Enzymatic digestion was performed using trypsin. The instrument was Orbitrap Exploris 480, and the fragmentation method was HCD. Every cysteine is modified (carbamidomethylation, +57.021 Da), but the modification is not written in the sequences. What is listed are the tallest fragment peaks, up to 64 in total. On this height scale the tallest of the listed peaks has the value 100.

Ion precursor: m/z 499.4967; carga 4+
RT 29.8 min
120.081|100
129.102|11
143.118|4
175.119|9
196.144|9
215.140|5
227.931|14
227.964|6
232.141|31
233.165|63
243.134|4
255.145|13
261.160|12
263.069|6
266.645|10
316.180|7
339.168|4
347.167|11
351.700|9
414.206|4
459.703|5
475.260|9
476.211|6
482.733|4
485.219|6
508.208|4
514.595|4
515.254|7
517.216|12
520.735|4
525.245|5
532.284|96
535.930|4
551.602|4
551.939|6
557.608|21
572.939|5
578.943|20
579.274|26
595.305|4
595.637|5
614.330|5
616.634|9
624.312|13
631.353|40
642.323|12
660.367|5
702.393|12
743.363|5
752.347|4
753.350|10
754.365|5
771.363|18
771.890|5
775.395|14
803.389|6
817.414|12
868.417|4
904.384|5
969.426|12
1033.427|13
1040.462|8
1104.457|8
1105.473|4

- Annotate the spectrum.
  immonium F at 120.081, y1 at 175.119, internal-IE-CO at 215.140, y2 at 232.141, a2 at 233.165, internal-IE at 243.134, b2 at 261.160, internal-M(+15.99)D at 263.069, y5++ at 266.645, y6++ at 316.180, y3 at 347.167, y7++ at 351.700, y4 at 475.260, y9++ at 482.733, y5-NH3 at 515.254, y5 at 532.284, y15+++ at 535.930, y16+++ at 578.943, y16+++ isotope at 579.274, y6-NH3 at 614.330, y17+++ at 616.634, y6 at 631.353, y7 at 702.393, b14-NH3++ at 752.347, y8 at 817.414

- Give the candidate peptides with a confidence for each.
  1) FIEGAREVEM(+15.99)DAVGKDGR [99%]

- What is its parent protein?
  Carbamoyl-phosphate synthase [ammonia], mitochondrial (CPS1, A0A0P6J923, Heterocephalus glaber), residues 1170 to 1187; the same sequence is also encoded elsewhere (other genes: 1).